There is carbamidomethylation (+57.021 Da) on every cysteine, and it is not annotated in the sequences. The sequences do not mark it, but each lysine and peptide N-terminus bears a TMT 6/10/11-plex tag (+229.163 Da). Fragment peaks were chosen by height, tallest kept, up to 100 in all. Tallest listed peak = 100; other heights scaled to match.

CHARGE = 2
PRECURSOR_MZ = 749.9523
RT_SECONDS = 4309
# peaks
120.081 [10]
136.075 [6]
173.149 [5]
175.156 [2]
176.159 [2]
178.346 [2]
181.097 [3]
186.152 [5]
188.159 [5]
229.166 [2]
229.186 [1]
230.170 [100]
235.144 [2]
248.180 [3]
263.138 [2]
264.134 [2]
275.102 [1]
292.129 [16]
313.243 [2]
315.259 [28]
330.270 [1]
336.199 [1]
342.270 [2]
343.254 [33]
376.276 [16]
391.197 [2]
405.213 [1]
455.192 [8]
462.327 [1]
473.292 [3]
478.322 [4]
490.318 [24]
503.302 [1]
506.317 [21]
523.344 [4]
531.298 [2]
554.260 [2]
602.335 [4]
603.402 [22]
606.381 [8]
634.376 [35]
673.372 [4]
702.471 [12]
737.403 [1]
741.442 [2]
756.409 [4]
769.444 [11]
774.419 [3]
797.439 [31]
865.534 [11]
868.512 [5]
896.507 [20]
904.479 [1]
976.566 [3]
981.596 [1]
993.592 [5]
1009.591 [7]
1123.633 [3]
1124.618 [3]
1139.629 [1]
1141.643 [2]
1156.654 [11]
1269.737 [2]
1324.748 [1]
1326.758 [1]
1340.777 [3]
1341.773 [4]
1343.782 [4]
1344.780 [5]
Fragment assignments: immonium Y at 136.075; intact tag at 230.170; internal-YV-CO at 235.144; internal-YV at 263.138; internal-YQ-CO at 264.134; internal-YQ at 292.129; a1 at 315.259; b1 at 343.254; y1 at 376.276; internal-QYV at 391.197; internal-YQY at 455.192; y2-NH3 at 473.292; a2 at 478.322; y2 at 490.318; b2 at 506.317; internal-YQYV at 554.260; y3 at 603.402; a3 at 606.381; b3 at 634.376; y4 at 702.471; prec-NH3 2+ at 741.442; a4 at 769.444; b4 at 797.439; y5 at 865.534; a5 at 868.512; b5 at 896.507; y6-NH3 at 976.566; a6 at 981.596; y6 at 993.592; b6 at 1009.591; b7 at 1123.633; y7-NH3 at 1139.629; y7 at 1156.654
Leading candidate: IYQYVINK
Conf.: 99%
PTMs: only the fixed ones
Calculated monoisotopic mass: 1497.8961 Da
Error: -4.0 ppm
Cleavages seen: 7 of 7
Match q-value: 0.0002
Observed mass: 1497.890 Da
Order not fixed by the main ion series: none

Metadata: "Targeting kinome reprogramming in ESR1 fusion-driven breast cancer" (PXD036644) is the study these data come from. Organisms in this study: Homo sapiens and Mus musculus. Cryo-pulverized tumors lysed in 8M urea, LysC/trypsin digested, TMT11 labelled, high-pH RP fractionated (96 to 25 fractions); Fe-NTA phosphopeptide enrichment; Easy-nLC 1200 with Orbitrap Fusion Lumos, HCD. The sample: material: patient-derived xenograft tumor; clinical group: ER-positive breast cancer; fraction: 04. Protein digestion was performed with trypsin. Fragmentation | HCD.